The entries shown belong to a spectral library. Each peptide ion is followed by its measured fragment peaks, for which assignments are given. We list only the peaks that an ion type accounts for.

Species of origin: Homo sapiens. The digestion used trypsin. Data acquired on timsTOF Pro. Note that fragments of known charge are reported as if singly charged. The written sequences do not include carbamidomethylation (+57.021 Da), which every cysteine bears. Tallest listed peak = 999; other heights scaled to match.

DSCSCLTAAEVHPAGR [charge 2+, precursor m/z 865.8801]
345.0828	111 b3-H2O
363.1006	64 b3
400.2328	122 y4
537.2856	103 y5
592.1492	35 b5-H2O
636.3553	103 y6
765.4037	152 y7
836.4465	111 y8
877.3235	48 b8-H2O
895.3406	31 b8
907.4665	26 y9
1008.5375	81 y10
1121.5887	57 y11
1176.4674	26 b11-H2O
1730.7648	999 parent
Confidence: high, 99%

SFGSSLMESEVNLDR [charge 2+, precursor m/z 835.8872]
403.2328	352 y3
466.1975	852 b5
517.2723	758 y4
616.3346	827 y5
727.3739	314 y6-H2O
745.3902	861 y6
783.3719	287 y14-H2O²⁺
826.8774	238 parent-H2O²⁺
832.4099	835 y7
961.4509	999 y8
1055.4510	218 b10
1092.5092	415 y9
1154.5275	319 b11
1205.5936	287 y10
Confidence: high, 99%